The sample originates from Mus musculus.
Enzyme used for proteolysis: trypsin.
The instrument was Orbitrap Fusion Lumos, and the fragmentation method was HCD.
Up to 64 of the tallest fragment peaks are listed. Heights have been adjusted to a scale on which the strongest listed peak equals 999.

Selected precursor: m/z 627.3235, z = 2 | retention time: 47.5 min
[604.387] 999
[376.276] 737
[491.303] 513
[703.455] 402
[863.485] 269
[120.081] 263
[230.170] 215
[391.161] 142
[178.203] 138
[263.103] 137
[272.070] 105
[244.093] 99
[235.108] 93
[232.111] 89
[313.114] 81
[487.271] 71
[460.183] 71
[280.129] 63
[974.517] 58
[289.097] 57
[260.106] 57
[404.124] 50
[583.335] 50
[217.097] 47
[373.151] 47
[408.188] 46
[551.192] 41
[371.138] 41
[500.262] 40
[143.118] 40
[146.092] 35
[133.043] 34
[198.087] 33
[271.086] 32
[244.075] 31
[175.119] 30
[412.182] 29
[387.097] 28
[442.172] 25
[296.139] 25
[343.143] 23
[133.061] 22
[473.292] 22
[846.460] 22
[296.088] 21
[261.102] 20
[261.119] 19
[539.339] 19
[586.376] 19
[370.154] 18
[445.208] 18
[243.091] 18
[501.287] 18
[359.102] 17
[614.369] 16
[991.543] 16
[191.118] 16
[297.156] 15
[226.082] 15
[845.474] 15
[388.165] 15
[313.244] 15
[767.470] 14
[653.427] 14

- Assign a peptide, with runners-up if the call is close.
  FDQC[+57.0215]VLDK[+229.1629]
Confidence in the match: confident, 99%

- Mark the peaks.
  376.276 y1, 491.303 y2, 604.387 y3, 703.455 y4, 863.485 y5, 991.543 y6, 263.103 b2, 391.161 b3, 551.192 b4, 473.292 y2-H2O, 586.376 y3-H2O, 845.474 y5-H2O, 846.460 y5-NH3, 974.517 y6-NH3, 487.271 y6-H2O(2+), 373.151 b3-H2O, 235.108 a2, 232.111 int(C[+57.0215]V-CO), 244.093 int(DQ), 260.106 int(C[+57.0215]V), 261.102 int(QC[+57.0215]-CO), 289.097 int(QC[+57.0215]), 388.165 int(QC[+57.0215]V), 404.124 int(DQC[+57.0215]), 120.081 imm F, 133.043 imm C(cam), 230.170 tag ion

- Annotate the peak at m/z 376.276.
  The peak at m/z 376.276 comes from y1, that is, the last residue (K), charge 1+.